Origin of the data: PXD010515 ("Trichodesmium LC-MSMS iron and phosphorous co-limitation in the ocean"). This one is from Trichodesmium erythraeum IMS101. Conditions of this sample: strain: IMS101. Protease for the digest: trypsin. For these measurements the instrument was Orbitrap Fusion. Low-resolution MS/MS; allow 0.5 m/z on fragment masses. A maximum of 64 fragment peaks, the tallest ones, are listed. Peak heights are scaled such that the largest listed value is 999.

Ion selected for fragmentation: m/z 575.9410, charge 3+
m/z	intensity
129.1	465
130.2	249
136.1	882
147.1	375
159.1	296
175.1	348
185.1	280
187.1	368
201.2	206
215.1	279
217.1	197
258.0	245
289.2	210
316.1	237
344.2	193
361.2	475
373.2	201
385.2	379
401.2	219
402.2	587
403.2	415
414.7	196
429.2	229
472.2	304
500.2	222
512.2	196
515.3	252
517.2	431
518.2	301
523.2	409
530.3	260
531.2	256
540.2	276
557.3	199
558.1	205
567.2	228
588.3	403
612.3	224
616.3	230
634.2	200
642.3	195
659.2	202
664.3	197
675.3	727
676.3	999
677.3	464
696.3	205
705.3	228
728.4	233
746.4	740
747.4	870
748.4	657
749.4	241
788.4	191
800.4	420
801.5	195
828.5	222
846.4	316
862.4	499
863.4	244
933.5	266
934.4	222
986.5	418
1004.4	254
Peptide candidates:
1) SSYNAQAAADAWELTK [99%]
PTMs: none | Formula: C75H112N20O27 | Precursor mass error: +0.3 ppm | Matched intensity: 35% | Backbone bonds with an ion: 9 of 15 | Source protein: Carboxymethylenebutenolidase (Tery_2503, Q111W4) | Location: 223-238 | Taxon: Trichodesmium erythraeum | Measured neutral mass: 1724.801 Da | Order taken from the database: Y3-A5, Q6-A7, W12-E13, L14-T15
Identified fragments: 147.1 = y(1)+; 361.2 = y(3)+; 676.3 = y(5)+; 747.4 = y(6)+; 862.4 = y(7)+; 933.5 = y(8)+; 1004.4 = y(9)+; 175.1 = b(2)+; 523.2 = b(5)+; 129.1 = y(1)-H2O+; 344.2 = y(3)-NH3+; 634.2 = b(6)-NH3+; 705.3 = b(7)-NH3+; 136.1 = imm(Y); 159.1 = imm(W); 677.3 = y(5)+ isotope; 863.4 = y(7)+ isotope